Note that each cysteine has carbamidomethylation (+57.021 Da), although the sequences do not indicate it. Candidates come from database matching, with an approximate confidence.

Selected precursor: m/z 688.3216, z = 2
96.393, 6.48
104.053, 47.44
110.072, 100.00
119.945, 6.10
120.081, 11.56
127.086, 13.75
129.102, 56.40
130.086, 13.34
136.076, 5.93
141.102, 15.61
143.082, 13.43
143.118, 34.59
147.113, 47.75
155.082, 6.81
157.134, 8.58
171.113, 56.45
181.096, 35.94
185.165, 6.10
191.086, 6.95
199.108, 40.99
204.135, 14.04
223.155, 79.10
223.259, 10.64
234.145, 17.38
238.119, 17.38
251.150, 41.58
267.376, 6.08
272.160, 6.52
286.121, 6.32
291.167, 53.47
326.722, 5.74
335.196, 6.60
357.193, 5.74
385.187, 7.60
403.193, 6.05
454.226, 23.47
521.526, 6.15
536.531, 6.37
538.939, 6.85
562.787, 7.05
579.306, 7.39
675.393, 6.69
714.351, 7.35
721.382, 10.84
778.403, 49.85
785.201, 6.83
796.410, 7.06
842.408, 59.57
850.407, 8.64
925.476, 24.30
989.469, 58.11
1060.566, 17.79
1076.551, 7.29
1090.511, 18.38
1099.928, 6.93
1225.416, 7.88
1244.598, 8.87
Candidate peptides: {"MGPTFGAM(ox)LYSGK": 0.99}
Mods: oxidation on M8 | Molecular formula: C61H94N14O18S2 | Calculated mass: 1374.6312 Da | Mass error: -1.9 ppm | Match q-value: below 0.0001 | Taxon: Nitrososphaera viennensis | Precursor neutral mass: 1374.629 Da | Order not fixed by the main ion series: G2-P3, G6-A7, M8-L9
Explained peaks: 104.053 = immonium M; 120.081 = immonium F; 129.102 = y1-18; 130.086 = y1-17; 136.076 = immonium Y; 147.113 = y1; 204.135 = y2; 286.121 = b3; 291.167 = y3; 454.226 = y4; 714.351 = y6; 842.408 = y8; 925.476 = y9-64; 989.469 = y9; 1090.511 = y10; 1244.598 = y12

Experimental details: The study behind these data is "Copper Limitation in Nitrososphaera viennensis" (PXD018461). Source organism: Nitrososphaera viennensis EN76. The sample: strain: EN76; material: cells; treatment: copper limitation (TETA chelator); time: 13 days; extract: TRIzol protein extract. The protein sample was treated with trypsin for digestion. Recorded on Q Exactive Plus. Fragment peaks have been charge-reduced to 1+ wherever their charge could be determined.